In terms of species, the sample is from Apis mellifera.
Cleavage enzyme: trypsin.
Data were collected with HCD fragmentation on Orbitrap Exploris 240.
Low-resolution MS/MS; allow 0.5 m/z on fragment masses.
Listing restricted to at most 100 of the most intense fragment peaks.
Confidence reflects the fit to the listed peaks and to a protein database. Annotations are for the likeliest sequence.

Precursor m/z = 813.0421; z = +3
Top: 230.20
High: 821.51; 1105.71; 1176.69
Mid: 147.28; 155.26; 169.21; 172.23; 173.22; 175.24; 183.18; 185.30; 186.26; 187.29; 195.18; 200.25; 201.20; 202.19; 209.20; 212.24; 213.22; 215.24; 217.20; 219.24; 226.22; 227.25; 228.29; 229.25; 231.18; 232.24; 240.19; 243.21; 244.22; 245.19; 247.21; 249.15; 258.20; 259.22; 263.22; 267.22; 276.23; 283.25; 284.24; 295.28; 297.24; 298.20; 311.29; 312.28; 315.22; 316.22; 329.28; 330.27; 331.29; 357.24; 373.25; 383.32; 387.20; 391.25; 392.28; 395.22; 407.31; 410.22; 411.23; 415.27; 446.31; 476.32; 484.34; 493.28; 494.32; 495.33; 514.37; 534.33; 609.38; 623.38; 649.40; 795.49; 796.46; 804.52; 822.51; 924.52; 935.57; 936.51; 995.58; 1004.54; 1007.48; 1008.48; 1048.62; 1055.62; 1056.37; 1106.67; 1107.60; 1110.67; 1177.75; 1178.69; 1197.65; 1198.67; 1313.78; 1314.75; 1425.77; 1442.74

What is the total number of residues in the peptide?
21 residues long.

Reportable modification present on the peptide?
No, there is none to report.

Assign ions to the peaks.
y1 = 175.24 | b2-H2O = 212.24 | b2 = 230.20 | y2-H2O = 258.20 | y2 = 276.23 | b3-H2O = 311.29 | b3 = 329.28 | y3 = 407.31 | y4 = 494.32 | y4 isotope = 495.33 | y7 = 821.51 | y7 isotope = 822.51 | y8 = 935.57 | y8 isotope = 936.51 | b8 = 995.58 | y9 = 1048.62 | y10 = 1105.71 | y10 isotope = 1106.67 | y11 = 1176.69 | y11 isotope = 1177.75 | y12 = 1313.78 | y12 isotope = 1314.75 | y13-NH3 = 1425.77 | y13 = 1442.74

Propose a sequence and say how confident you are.
TQVFFDEQEHAGLNPTESMTR
Match probability: 0.99

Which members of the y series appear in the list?
y1, y2, y3, y4, y7, y8, y9, y10, y11, y12 and y13.